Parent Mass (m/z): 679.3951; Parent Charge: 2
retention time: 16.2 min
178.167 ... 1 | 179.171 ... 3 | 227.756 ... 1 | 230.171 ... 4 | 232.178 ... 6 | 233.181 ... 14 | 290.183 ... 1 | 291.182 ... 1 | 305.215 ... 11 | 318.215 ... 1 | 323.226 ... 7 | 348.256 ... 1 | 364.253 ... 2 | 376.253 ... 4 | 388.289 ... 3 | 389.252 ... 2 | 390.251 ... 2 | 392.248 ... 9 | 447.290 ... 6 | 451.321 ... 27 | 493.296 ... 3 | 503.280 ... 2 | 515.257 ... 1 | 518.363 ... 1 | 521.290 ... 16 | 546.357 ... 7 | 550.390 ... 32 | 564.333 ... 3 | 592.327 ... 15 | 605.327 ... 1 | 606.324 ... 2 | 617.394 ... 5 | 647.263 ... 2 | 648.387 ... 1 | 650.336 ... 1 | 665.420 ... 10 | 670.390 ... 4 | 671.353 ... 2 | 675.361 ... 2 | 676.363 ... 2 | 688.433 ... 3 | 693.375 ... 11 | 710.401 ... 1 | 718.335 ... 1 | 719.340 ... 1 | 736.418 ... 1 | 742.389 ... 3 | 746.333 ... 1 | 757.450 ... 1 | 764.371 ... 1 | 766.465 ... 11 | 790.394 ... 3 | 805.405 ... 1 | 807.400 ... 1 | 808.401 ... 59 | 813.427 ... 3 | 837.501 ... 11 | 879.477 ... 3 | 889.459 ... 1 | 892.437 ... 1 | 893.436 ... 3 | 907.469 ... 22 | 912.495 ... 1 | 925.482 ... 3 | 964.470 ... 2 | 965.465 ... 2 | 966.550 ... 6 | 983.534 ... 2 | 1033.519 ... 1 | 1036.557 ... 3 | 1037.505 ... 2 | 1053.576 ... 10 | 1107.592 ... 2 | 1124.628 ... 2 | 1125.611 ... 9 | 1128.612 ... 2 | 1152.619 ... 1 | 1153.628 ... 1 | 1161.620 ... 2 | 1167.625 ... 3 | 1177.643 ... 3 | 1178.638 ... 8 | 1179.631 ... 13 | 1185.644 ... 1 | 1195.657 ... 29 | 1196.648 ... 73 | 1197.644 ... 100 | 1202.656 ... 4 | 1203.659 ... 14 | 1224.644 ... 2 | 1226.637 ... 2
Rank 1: [TMTpro]-SEATDVK[TMTpro]
ID confidence: 0.99
Formula: C46[13C]14H102N10[15N]4O20 | Monoisotopic mass: 1356.7746 Da | Mass error: +0.8 ppm | Bonds covered: 6 of 6 | Protein: Myoferlin (MYOF, Q9NZM1) | Position in protein: 742-748 | Residues the ladder does not order: none
Annotation: b5 808.40, y2 550.39, y1 451.32, b6 907.47, b2 521.29, b3 592.33, y5 837.50, intact tag 305.22, y4 766.47, b4 693.38, y3 665.42, b1 392.25, y6 966.55, parent-H2O^2 670.39, b5-H2O 790.39, a3 564.33, a2 493.30, a6 879.48, a1 364.25, b4-H2O 675.36, b2-H2O 503.28, y3-NH3 648.39, b6-H2O 889.46

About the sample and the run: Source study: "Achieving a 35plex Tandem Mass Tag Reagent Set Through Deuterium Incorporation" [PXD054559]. Sampled organism(s): Homo sapiens. Sample details: material: cells. Digestion protease: trypsin. Fragmentation technique: HCD.